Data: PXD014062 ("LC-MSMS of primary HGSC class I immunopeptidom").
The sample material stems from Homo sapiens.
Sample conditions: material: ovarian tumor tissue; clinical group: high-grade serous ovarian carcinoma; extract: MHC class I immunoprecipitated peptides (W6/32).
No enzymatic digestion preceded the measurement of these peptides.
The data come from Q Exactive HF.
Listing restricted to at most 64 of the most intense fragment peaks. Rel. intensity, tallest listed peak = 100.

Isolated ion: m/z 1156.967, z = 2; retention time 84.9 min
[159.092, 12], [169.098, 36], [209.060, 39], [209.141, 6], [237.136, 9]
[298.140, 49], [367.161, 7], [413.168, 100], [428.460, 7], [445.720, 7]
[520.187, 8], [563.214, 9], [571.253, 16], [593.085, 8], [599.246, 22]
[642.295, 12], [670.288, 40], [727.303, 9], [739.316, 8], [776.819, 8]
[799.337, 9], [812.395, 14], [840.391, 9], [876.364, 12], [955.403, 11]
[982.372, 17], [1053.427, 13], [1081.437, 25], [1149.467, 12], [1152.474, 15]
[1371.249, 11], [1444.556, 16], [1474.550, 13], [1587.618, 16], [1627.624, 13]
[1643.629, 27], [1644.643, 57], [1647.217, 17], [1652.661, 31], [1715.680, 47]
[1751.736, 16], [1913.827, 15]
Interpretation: PAEDWAGLDEDEDAHVWEDN
Conf.: 0.99
Modified residues: none
Formula: C99H133N25O40
Theoretical neutral mass: 2311.9142 Da
Matched intensity: 46%
Bonds covered: 10 of 19
Source protein: 26S proteasome complex subunit SEM1 (SEM1, P60896)
Location: 23-42
Observed mass: 2311.919 Da
Peak labels: 159.09 [W immonium] | 169.10 [b2] | 209.14 [internal HV-CO] | 237.14 [internal HV] | 298.14 [b3] | 413.17 [b4] | 563.21 [y4] | 571.25 [a5] | 599.25 [b5] | 670.29 [b6] | 727.30 [b7] | 799.34 [y6] | 812.40 [a8] | 840.39 [b8] | 955.40 [b9] | 1643.63 [y14]